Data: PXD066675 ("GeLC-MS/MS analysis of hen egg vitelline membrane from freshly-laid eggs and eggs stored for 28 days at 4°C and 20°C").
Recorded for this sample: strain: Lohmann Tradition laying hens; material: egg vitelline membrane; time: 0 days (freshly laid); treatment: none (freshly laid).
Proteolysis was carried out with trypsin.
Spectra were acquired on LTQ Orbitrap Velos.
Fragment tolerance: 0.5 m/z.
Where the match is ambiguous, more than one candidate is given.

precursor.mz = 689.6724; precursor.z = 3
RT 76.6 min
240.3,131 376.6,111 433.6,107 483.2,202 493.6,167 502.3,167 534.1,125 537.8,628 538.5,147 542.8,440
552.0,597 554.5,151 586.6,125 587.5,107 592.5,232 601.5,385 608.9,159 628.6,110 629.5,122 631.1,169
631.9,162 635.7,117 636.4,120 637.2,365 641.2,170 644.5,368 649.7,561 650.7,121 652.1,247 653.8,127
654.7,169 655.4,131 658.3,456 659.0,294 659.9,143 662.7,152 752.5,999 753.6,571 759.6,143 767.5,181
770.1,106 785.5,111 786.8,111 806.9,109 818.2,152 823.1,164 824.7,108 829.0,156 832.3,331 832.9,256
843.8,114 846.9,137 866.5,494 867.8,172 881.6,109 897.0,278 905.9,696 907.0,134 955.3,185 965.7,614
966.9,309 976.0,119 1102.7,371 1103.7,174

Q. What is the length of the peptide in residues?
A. The peptide has 18 residues.

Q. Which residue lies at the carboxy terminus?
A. Lysine, written K.

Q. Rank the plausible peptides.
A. GTVFETC[Carbamidomethyl]HAVVNPTPFYK
P(correct): 99%

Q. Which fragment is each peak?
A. 240.3 (b3-H2O) | 502.3 (b9++) | 552.0 (b10++) | 554.5 (y4) | 592.5 (b11-H2O++) | 601.5 (b11++) | 637.2 (y11++) | 658.3 (b12++) | 752.5 (y6) | 753.6 (y6 isotope) | 767.5 (y13++ or a7) | 832.3 (y14++) | 866.5 (y7) | 955.3 (y16++) | 965.7 (y8) | 966.9 (y8 isotope) | 1102.7 (b10) | 1103.7 (b10 isotope)

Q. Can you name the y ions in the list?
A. y4, y6, y7, y8, y11, y14 and y16.

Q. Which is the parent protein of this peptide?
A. Mucin-6 (MUC6, F1NBL0), residues 554 to 571; it is shared, with other genes numbering 2.

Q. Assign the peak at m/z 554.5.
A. The peak at m/z 554.5 belongs to y4, i.e. the last 4 residues (PFYK), charge 1+.